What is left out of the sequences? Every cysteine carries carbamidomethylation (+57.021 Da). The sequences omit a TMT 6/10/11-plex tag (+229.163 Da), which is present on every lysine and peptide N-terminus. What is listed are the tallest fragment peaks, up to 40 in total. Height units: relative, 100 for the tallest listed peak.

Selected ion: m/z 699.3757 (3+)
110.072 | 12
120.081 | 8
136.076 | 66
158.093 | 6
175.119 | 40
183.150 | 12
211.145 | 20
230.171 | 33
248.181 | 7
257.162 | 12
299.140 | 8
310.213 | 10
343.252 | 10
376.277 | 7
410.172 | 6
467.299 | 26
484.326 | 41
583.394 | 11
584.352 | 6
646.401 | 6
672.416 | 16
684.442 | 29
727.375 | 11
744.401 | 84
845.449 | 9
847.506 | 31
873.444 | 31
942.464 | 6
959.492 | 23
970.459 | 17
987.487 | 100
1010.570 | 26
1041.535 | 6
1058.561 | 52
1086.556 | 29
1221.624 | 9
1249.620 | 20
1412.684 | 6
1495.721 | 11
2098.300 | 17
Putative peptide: RGWDENVYYTVPLVR
Confidence in the match: near certain
Cleavages seen: 9 of 14 | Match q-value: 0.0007 | Order not fixed by the main ion series: R1-D4, P12-V14
Fragment annotation: 136.076 immonium Y; 158.093 y1-NH3; 175.119 y1; 183.150 internal PL-CO; 211.145 internal PL; 230.171 tag ion; 257.162 y2-NH3; 310.213 internal VPL; 467.299 y4-NH3; 484.326 y4; 583.394 y5; 684.442 y6; 727.375 b4-NH3; 744.401 b4; 845.449 a5; 847.506 y7; 873.444 b5; 959.492 a6; 970.459 b6-NH3; 987.487 b6; 1010.570 y8; 1058.561 a7; 1086.556 b7; 1221.624 a8; 1249.620 b8; 1412.684 b9; 1495.721 b10-H2O

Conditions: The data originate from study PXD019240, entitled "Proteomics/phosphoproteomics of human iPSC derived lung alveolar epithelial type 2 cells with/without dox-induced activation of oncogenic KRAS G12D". The origin of the sample is Homo sapiens. Experimental condition: strain: iPSC line with NKX2-1 GFP and SFTPC tdTomato reporters; material: iPSC-derived alveolar epithelial type 2 cells; genotype: doxycycline-inducible KRAS G12D in AAVS1; extract: whole proteome; tmt mix: doxycycline vs vehicle. Protease: trypsin. For these measurements the instrument was Q Exactive HF-X. Note that fragments of known charge are reported as if singly charged.